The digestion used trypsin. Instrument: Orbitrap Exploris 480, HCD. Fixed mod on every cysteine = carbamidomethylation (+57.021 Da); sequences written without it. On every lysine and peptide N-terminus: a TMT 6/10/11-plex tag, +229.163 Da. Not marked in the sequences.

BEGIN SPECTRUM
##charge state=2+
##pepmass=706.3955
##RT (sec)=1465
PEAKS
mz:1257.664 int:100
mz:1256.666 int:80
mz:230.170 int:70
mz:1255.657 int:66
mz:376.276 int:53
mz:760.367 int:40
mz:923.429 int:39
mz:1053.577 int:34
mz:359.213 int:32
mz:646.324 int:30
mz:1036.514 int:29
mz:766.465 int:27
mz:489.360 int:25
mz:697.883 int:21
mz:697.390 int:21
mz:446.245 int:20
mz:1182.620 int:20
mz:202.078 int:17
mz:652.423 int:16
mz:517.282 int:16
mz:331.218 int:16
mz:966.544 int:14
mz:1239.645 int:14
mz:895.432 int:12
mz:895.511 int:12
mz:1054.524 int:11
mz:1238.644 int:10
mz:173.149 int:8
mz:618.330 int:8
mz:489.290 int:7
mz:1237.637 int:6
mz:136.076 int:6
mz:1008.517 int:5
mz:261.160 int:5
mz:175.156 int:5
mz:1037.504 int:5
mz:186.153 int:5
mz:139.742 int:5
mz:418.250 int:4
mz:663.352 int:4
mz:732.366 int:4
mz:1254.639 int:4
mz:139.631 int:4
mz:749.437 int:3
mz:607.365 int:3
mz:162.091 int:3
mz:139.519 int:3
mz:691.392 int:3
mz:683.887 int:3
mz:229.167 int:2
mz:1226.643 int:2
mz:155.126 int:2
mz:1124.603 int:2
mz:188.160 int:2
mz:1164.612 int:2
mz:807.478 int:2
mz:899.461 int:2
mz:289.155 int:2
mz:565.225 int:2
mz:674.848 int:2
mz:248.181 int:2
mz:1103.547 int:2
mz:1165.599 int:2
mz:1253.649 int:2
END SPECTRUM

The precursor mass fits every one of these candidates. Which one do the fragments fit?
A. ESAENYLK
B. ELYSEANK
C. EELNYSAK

A, peptide ESAENYLK. Per candidate, the matched b and y ions number 14 for A, 4 for B and 4 for C.

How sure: 99%
Fragment ions:
136.076,immonium Y
230.170,intact tag
331.218,a1
359.213,b1
376.276,y1
418.250,a2
446.245,b2
489.290,a3
489.360,y2
517.282,b3
618.330,a4
646.324,b4
652.423,y3
697.390,parent-18^2
697.883,parent-17^2
749.437,y4-17
760.367,b5
766.465,y4
895.432,a6
895.511,y5
923.429,b6
966.544,y6
1008.517,a7
1036.514,b7
1053.577,y7